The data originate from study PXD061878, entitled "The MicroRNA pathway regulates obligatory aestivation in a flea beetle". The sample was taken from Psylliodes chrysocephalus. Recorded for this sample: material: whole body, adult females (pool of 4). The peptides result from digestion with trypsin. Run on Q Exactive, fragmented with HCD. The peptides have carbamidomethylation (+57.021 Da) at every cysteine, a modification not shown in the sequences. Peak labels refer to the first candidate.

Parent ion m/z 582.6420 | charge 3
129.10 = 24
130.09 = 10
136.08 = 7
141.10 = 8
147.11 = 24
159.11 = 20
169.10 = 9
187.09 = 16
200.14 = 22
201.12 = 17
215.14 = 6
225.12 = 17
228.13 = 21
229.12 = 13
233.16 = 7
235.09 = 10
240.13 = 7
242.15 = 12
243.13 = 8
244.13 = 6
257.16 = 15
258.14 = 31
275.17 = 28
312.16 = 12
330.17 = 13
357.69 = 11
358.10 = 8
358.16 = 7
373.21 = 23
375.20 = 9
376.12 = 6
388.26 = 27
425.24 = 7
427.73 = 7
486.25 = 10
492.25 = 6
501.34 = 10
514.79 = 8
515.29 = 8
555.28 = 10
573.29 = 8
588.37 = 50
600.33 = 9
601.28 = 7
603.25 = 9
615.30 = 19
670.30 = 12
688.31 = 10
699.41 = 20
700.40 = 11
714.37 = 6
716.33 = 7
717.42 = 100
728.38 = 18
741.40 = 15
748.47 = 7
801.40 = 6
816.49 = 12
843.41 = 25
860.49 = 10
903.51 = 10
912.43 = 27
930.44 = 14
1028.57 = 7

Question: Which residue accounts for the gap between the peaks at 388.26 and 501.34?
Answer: The spacing of 113.08 matches leucine or isoleucine (L/I), whose residue mass is 113.08.

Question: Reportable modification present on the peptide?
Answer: Yes. On the peptide: acetylation on the N-terminus.

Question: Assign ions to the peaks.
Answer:
  129.10 y1-H2O
  130.09 y1-NH3
  147.11 y1
  201.12 SL internal
  215.14 a2
  225.12 b2-H2O
  229.12 LD internal
  242.15 LQ internal
  243.13 b2
  244.13 DK internal
  257.16 y2-H2O
  258.14 y2-NH3
  275.17 y2
  330.17 a3
  358.16 b3
  388.26 y3
  501.34 y4
  588.37 y5
  615.30 b5
  699.41 y6-H2O
  717.42 y6
  728.38 b6
  816.49 y7
  843.41 b7
  903.51 y8
  912.43 b8-H2O
  930.44 b8

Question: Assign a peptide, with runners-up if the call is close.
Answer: (ac)-SLDKELDSVESLLQK
ID confidence: near certain

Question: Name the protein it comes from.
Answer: CN hydrolase domain-containing protein (PSYICH_LOCUS4719, A0A9P0G8M2), residues 2 to 16.

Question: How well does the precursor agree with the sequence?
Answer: The deviation from the calculated m/z of 582.6438 is -3.0 ppm.

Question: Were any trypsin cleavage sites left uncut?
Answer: Number missed: 1, directly after K4.

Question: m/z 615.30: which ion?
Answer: m/z 615.30 = b5; the first 5 residues (SLDKE), charge 1+.